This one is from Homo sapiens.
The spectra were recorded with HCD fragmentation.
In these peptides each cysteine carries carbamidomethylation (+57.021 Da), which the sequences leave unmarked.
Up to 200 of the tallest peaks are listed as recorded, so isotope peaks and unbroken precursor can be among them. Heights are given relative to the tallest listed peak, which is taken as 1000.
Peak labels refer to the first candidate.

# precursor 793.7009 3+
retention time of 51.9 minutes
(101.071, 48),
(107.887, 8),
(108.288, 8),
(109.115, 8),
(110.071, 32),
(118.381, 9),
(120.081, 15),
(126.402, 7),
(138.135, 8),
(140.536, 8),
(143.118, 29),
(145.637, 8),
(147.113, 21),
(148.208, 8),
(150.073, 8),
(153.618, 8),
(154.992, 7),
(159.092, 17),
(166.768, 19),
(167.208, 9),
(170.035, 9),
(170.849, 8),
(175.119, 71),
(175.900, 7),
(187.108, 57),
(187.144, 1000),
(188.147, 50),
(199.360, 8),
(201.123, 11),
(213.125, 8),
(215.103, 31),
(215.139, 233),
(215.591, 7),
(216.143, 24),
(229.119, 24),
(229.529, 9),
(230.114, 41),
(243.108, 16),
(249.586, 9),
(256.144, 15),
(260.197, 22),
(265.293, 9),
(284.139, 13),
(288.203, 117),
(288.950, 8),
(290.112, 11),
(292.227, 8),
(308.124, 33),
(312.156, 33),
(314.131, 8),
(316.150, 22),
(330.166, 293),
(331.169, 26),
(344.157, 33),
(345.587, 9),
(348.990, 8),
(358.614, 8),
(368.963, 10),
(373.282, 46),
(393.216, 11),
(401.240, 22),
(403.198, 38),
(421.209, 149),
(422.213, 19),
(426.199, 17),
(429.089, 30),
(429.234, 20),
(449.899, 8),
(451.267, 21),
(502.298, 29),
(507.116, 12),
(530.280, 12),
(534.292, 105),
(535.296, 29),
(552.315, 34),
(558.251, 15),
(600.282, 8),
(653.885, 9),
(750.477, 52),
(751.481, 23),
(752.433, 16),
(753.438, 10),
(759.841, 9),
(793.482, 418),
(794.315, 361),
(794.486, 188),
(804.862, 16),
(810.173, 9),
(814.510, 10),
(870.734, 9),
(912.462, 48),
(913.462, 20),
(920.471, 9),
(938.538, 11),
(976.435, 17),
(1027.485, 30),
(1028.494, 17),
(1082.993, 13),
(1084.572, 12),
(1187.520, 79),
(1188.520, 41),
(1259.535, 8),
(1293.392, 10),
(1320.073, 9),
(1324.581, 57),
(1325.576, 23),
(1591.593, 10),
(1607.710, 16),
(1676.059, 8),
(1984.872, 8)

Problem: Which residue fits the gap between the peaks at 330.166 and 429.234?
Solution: Gap 99.068: valine (V), residue mass 99.068.

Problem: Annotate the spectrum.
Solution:
101.071 → immonium Q
110.071 → immonium H
159.092 → immonium W
175.119 → y1
187.108 → int DV-CO
187.144 → a2
188.147 → a2 iso1
201.123 → int VT
215.103 → int DV
215.139 → b2
216.143 → b2 iso1
229.119 → int LD
230.114 → int TQ
243.108 → int QN
256.144 → int PW-CO
284.139 → int PW
288.203 → y2
312.156 → b3-H2O
316.150 → int DVT
330.166 → b3
331.169 → b3 iso1
344.157 → int TQN
401.240 → a4
429.234 → b4
451.267 → y3
530.280 → b5
552.315 → y4
752.433 → y6
753.438 → y6 iso1
912.462 → y7
913.462 → y7 iso1
1027.485 → y8
1028.494 → y8 iso1
1187.520 → y9
1188.520 → y9 iso1
1324.581 → y10
1325.576 → y10 iso1
1607.710 → y12

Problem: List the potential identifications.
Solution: TLDVTQNPWHCDCSLTYLR, 99%

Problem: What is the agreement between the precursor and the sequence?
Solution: theoretical_mz=793.7001; error=+1.1 ppm.